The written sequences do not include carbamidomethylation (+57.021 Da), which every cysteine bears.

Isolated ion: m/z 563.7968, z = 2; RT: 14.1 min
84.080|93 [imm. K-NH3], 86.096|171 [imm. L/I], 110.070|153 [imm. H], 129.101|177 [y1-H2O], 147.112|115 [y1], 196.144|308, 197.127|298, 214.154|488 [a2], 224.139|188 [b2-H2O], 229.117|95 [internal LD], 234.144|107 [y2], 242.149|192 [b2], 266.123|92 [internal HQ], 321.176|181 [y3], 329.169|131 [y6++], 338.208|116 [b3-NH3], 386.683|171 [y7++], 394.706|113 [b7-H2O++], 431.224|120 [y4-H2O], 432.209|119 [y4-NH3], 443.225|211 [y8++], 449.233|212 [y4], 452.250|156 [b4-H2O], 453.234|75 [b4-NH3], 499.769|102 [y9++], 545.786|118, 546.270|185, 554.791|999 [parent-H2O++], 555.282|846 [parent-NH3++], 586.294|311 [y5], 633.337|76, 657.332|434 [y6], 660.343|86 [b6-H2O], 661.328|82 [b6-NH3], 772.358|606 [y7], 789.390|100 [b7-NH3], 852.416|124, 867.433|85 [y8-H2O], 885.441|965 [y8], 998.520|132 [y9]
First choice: QLLDAHQSSK
Est. probability: 99%
Theoretical neutral mass: 1125.5778 Da; Intensity explained: 88%; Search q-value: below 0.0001; Protein: Replication factor C subunit 1 (TGME49_235170, S8GEA3); Organism: Toxoplasma gondii; Neutral mass: 1125.579 Da; Order not fixed by the main ion series: none

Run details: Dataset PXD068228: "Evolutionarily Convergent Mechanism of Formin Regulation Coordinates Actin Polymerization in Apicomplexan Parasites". Derived from Toxoplasma gondii ME49. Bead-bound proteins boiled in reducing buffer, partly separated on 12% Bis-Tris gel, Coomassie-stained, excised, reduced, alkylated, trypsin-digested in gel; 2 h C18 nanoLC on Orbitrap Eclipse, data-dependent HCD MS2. Experimental condition: strain: ME49; extract: in-gel tryptic digest. The protease used was trypsin. Instrument = Orbitrap Eclipse.